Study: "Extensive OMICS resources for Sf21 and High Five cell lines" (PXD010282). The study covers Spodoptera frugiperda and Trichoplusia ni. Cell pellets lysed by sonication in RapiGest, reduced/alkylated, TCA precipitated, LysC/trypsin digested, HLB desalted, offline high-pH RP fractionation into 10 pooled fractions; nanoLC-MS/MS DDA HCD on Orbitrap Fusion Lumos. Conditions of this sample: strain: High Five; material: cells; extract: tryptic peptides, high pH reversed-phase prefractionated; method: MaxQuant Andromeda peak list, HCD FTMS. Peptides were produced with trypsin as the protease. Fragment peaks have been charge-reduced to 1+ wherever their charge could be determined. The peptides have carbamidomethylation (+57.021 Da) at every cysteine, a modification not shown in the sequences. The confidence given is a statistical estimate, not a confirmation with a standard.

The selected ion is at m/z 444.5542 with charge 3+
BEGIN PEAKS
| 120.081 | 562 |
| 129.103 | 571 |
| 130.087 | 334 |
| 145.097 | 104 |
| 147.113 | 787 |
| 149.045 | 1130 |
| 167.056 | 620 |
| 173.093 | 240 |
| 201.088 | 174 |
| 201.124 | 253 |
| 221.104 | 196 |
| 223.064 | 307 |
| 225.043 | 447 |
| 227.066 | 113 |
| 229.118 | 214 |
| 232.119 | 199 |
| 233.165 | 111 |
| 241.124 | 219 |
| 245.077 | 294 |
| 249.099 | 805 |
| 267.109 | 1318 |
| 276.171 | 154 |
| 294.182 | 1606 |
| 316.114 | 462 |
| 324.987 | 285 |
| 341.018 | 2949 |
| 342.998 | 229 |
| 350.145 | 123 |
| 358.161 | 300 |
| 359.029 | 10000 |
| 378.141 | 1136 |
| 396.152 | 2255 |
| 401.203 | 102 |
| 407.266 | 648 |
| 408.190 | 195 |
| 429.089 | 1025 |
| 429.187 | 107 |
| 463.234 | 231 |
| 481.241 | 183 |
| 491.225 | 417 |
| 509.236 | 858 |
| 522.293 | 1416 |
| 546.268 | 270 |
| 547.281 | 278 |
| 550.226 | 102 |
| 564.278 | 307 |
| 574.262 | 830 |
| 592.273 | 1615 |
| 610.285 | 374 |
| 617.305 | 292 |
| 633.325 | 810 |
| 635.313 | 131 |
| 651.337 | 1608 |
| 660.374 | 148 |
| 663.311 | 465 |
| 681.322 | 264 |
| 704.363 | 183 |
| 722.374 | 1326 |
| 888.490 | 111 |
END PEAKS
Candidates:
#1 EHELTAEDLFK - 0.99
Explained intensity: 51%
Backbone bonds with an ion: 9 of 10
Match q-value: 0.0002
Residues the ladder does not order: E1-H2
Ions assigned: 120.081 F immonium | 129.103 y1-H2O | 130.087 y1-NH3 | 145.097 int(TA-CO) | 147.113 y1 | 173.093 int(TA) | 201.088 int(AE) | 201.124 int(DL-CO) | 227.066 int(ED-H2O) | 229.118 int(DL) | 245.077 int(ED) | 249.099 b2-H2O | 267.109 b2 | 276.171 y2-H2O | 294.182 y2 | 316.114 int(AED) | 358.161 int(EDL) | 378.141 b3-H2O | 396.152 b3 | 407.266 y3 | 481.241 a4 | 491.225 b4-H2O | 509.236 b4 | 522.293 y4 | 592.273 b5-H2O | 610.285 b5 | 633.325 y5-H2O | 651.337 y5 | 663.311 b6-H2O | 681.322 b6 | 704.363 y6-H2O | 722.374 y6